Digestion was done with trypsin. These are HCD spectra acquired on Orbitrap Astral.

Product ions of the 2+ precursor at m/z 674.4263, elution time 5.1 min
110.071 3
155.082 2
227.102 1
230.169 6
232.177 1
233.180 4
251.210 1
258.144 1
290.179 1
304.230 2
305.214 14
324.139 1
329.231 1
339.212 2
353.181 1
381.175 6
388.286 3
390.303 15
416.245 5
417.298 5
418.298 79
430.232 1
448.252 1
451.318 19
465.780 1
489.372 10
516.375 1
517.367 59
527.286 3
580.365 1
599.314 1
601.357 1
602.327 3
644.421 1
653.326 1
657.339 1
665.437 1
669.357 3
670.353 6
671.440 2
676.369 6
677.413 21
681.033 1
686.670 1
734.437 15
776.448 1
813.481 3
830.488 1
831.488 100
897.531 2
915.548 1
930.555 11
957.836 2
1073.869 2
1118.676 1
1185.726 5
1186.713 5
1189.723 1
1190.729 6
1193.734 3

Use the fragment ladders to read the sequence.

Neutral precursor mass: 1346.838 Da, from m/z 674.4263 at charge 2+.

Beginning at water plus a proton (19.018), read the y ions from the C-terminus:
y1 451.318: +432.300 = K(+304.21)
y2 580.365: +129.047 = E
y3 677.413: +97.048 = P
y4 734.437: +57.024 = G
y5 831.488: +97.051 = P
y6 930.555: +99.067 = V
From the end of the y ladder to the whole peptide (MH+): 417.29 = L/I with the terminal +304.21

b series from the N-terminal end, starting value H+ (1.007):
b1 418.298: +417.291 = L/I with the terminal +304.21
b2 517.367: +99.069 = V
b4 671.440: +154.073 = a gap, perhaps G + P
b6 897.531: +226.091 = a gap, perhaps E + P
Between the last b ion and the whole peptide (MH+ - H2O): 432.30 = K(+304.21)

The matching peptide is [+304.2071]-LVPGPEK[+304.2071]; 1346.842 Da is its calculated mass. The mass differences alone cannot distinguish L from I.

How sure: almost certain
Peak annotations:
451.318 → y1
580.365 → y2
677.413 → y3
734.437 → y4
831.488 → y5
416.245 → y5^2+
930.555 → y6
465.780 → y6^2+
418.298 → b1
517.367 → b2
671.440 → b4
897.531 → b6
813.481 → y5-H2O
390.303 → a1
489.372 → a2
155.082 → int. PG
227.102 → int. PE
381.175 → int. PGPE
305.214 → intact tag